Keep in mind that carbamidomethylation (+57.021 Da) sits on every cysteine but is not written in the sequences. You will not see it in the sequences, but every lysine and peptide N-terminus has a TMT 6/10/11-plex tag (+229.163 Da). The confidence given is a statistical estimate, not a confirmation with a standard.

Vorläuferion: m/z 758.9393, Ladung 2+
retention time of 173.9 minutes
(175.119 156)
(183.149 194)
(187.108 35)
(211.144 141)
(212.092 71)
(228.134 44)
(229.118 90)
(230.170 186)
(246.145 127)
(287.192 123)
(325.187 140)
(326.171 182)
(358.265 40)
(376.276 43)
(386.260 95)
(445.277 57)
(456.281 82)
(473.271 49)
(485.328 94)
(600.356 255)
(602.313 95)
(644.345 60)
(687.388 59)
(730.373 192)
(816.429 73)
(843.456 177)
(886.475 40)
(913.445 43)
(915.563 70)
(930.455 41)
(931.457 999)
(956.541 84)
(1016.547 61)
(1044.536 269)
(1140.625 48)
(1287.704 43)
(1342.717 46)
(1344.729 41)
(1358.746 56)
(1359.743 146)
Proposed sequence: GWEQLLTTIAR [very high]
PTMs: only the fixed ones
Elemental formula: C66[13C]4H114N17[15N]O19
Precursor mass error: +1.9 ppm
Matched intensity: 27%
Bond coverage: 7 of 10
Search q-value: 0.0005
Peptide ends: one end was not made by the enzyme
Stretches of unproven order: T7-A10
Peak annotations: b4 730.373, whole tag 230.170, b5 843.456, y1 175.119, b1 287.192, b3 602.313, b6 956.541, internal QLLT 456.281, y8 915.563, a2 445.277, b2 473.271, b8-H2O 1140.625

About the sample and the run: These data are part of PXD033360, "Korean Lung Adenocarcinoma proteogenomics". The specimen is from Homo sapiens. The sample: material: lung tissue; clinical group: never-smoker lung adenocarcinoma without EGFR or ALK alteration; extract: tryptic peptides, high-pH reversed-phase fraction, global proteome; fraction: 22. Protease: trypsin. Acquisition details: instrument Q Exactive, fragmentation HCD.